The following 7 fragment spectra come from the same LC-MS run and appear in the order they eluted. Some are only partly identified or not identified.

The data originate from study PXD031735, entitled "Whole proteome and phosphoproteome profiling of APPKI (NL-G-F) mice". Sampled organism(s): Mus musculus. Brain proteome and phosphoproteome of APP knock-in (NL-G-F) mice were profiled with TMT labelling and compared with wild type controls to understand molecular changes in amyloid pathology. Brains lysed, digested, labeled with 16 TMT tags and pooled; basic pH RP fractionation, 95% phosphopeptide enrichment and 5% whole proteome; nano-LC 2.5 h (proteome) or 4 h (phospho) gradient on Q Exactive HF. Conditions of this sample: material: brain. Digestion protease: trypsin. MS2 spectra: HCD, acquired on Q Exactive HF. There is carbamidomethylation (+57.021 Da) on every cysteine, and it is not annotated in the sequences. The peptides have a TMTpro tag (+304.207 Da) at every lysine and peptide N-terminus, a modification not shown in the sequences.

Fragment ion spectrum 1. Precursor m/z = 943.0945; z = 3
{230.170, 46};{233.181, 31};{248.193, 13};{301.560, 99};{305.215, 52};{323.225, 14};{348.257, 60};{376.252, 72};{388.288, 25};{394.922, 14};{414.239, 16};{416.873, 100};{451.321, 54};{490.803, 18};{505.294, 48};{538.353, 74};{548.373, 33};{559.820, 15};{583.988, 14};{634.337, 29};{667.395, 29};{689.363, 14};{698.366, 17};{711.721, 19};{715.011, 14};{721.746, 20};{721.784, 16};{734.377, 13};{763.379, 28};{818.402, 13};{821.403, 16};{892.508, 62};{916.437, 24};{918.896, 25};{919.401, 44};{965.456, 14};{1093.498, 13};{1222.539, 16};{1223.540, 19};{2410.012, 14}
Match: AEEEGGSEEEGSDRS[+79.9663]PQESK via the M+2 peak (confidence 85%); or AEEEGGSEEEGS[+79.9663]DRSPQESK via the M+2 peak (confidence 15%)
Mods: phosphorylation on S15
Bonds covered: 10 of 19
Source protein: Neurofilament medium polypeptide (Nefm, P08553)
Identified fragments under the best match:
305.215: intact tag
348.257: a1
376.252: b1
451.321: y1
505.294: b2
538.353: y2
634.337: b3
667.395: y3
763.379: b4
892.508: y5
1093.498: b8
1222.539: b9
1223.540: b9 isotope

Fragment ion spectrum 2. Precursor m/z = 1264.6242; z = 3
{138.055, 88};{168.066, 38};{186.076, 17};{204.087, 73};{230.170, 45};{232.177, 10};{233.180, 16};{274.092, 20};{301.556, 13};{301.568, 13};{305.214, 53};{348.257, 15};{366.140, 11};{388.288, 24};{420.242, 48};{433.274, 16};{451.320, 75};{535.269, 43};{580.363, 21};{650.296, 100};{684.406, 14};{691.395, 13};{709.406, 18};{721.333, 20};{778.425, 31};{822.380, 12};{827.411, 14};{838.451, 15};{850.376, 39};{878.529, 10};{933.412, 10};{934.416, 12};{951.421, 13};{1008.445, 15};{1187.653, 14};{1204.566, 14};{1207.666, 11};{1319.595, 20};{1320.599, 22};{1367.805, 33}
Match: DDDAETGLT[+79.9663]DGEEKEEPKEEEK via the M+2 peak (confidence 99%)
Mods: phosphorylation on T9
Bonds covered: 12 of 21
Source protein: Synaptotagmin-1 (Syt1, P46096)
Identified fragments:
305.214: intact tag
420.242: b1
451.320: y1
535.269: b2
580.363: y2
650.296: b3
684.406: y6^2
691.395: y3-H2O
709.406: y3
721.333: b4
822.380: a5
838.451: y4
850.376: b5
933.412: b6-H2O
934.416: b6-H2O isotope
951.421: b6
1008.445: b7
1204.566: b9-H3PO4
1319.595: b10-H3PO4
1320.599: b10-H3PO4 isotope
1367.805: y6

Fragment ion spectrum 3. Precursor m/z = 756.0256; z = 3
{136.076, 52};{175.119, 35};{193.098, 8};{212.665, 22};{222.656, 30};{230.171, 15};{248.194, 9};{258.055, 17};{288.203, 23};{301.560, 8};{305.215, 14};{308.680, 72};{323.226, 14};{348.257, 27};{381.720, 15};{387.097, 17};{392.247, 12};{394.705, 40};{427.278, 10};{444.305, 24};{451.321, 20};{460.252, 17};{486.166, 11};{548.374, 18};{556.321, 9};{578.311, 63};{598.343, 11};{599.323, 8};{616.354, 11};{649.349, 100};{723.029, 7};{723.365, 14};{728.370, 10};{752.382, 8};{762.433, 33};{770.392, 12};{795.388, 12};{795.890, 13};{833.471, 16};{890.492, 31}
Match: SADALAGYAAS[+79.9663]DGDGDRLR via the M+1 peak (confidence 95%)
Mods: phosphorylation on S11
Bonds covered: 11 of 18
Source protein: Brain-enriched guanylate kinase-associated protein (Begain, Q68EF6)
Identified fragments:
136.076: Imm-Y
175.119: y1
222.656: y3^2
288.203: y2
305.215: intact tag
308.680: y5^2
392.247: b1
394.705: y7^2
427.278: y3-NH3
444.305: y3
578.311: b3
598.343: y5-H2O
599.323: y5-NH3
616.354: y5
649.349: b4
723.029: precursor-H3PO4^3
723.365: precursor-H3PO4^3 isotope
762.433: b5
770.392: y7-H2O
795.388: y16-H3PO4^2
795.890: y16-H3PO4^2 isotope
833.471: b6
890.492: b7

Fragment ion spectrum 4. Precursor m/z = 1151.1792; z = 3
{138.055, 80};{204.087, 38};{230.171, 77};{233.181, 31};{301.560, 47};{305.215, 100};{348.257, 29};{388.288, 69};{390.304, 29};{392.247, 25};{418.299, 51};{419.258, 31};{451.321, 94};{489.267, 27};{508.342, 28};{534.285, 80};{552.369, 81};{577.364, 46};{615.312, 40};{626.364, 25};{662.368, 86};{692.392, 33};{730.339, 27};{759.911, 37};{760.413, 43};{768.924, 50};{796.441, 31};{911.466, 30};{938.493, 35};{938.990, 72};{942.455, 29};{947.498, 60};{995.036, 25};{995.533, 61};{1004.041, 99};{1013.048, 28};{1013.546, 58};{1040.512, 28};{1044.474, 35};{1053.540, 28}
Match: NDGVKESS[+79.9663]ESTNT[+79.9663]T[+79.9663]IEDEDTK (confidence 10%); or NDGVKESS[+79.9663]ES[+79.9663]TNTT[+79.9663]IEDEDTK (confidence 10%); or NDGVKESS[+79.9663]ES[+79.9663]TNT[+79.9663]TIEDEDTK (confidence 5%); or NDGVKESS[+79.9663]EST[+79.9663]NTT[+79.9663]IEDEDTK (confidence 5%); or something else (confidence 70%)
Identified fragments under the best match:
305.215: intact tag
419.258: b1
451.321: y1
534.285: b2
552.369: y2
626.364: b6^2
796.441: y4
911.466: y5
1040.512: y6

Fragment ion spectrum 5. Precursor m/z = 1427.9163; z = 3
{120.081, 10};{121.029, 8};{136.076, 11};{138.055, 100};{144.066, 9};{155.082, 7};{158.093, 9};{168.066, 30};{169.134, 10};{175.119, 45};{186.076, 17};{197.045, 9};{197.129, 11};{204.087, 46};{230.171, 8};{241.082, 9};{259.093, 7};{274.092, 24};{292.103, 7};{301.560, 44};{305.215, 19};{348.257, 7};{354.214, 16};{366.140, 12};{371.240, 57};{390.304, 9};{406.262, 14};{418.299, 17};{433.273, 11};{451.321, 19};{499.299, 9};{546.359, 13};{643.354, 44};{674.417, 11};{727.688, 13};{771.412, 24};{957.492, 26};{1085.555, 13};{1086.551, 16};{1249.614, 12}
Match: IQQFDDEEEEEEEGQGS[+79.9663]AES[+79.9663]DGEYGAWQGSQPVR via the M+2 peak (confidence 45%); or IQQFDDEEEEEEEGQGSAES[+79.9663]DGEY[+79.9663]GAWQGSQPVR via the M+2 peak (confidence 25%); or IQQFDDEEEEEEEGQGS[+79.9663]AESDGEY[+79.9663]GAWQGSQPVR via the M+2 peak (confidence 20%)
Source protein: Serine/threonine-protein phosphatase 6 regulatory subunit 1 (Ppp6r1, Q7TSI3)
Identified fragments under the best match:
120.081: Imm-F
136.076: Imm-Y
158.093: y1-NH3
169.134: int(PV-CO)
175.119: y1
197.129: int(PV)
241.082: int(EE-H2O)
259.093: int(EE)
305.215: intact tag
354.214: y3-NH3
371.240: y3
390.304: a1
418.299: b1
499.299: y4
546.359: b2
643.354: y6
674.417: b3
771.412: y7
957.492: y8
1085.555: y10
1086.551: y10 isotope

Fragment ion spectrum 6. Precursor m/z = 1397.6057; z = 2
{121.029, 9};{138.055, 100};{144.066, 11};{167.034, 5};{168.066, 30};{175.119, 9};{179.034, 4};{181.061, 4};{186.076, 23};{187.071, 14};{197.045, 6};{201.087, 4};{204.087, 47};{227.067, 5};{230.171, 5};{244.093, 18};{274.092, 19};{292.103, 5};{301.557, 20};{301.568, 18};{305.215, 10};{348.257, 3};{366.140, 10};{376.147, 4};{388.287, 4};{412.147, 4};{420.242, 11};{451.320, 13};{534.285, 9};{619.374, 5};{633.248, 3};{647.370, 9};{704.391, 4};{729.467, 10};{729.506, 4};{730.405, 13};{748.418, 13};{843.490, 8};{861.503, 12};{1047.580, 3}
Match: DNLTLWT[+79.9663]SDTQGDEAEAGEGGEN via the M+1 peak (confidence 35%); or DNLTLWTSDT[+79.9663]QGDEAEAGEGGEN via the M+1 peak (confidence 30%); or DNLTLWTS[+79.9663]DTQGDEAEAGEGGEN via the M+1 peak (confidence 25%)
Source protein: 14-3-3 protein zeta/delta (Ywhaz, P63101)
Identified fragments under the best match:
244.093: y2-H2O
305.215: intact tag
376.147: y4
420.242: b1
534.285: b2
619.374: a3
633.248: y7
647.370: b3
730.405: b4-H2O
748.418: b4
843.490: b5-H2O
861.503: b5
1047.580: b6

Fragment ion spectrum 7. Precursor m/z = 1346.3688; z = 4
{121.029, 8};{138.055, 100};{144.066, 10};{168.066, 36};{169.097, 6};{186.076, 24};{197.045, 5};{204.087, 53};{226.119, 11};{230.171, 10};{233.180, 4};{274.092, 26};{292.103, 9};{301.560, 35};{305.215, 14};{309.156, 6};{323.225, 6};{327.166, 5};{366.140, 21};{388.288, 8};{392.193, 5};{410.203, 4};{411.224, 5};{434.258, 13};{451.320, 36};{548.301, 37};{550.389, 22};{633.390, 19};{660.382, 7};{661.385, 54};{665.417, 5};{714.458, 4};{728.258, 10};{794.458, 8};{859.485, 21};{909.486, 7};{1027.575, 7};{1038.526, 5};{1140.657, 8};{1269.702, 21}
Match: no peptide assigned